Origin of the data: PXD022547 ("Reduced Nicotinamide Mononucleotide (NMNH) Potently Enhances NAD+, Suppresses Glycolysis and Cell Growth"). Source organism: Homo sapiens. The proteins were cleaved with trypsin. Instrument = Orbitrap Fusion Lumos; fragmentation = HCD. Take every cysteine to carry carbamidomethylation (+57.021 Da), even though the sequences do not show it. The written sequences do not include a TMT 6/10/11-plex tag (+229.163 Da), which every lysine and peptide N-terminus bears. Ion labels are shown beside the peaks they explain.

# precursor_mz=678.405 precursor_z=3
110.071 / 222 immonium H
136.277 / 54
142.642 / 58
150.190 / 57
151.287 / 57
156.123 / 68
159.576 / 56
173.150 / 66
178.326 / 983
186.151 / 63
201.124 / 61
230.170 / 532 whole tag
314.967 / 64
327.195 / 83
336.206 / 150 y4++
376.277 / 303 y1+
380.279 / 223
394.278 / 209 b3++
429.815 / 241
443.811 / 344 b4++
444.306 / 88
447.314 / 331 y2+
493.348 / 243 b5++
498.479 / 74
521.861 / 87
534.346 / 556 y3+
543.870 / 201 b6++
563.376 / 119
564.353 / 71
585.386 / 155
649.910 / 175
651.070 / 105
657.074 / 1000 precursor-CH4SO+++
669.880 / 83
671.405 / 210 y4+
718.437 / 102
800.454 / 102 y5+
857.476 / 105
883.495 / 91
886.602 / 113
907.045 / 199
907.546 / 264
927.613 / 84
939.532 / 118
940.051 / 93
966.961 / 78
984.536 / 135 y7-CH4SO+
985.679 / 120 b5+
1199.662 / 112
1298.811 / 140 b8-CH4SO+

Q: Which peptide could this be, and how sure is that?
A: TKVVVTM(+15.99)EHSAK (0.99)

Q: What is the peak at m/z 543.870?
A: m/z 543.870 is due to b6++, that is, the first 6 residues (TKVVVT), charge 2+.

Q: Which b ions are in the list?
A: b3, b4, b5 and b6.

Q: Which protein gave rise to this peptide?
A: Succinyl-CoA:3-ketoacid coenzyme A transferase 1, mitochondrial (OXCT1, P55809), residues 435 to 446.

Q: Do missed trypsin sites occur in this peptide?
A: Yes, 1; the enzyme did not cut after K2.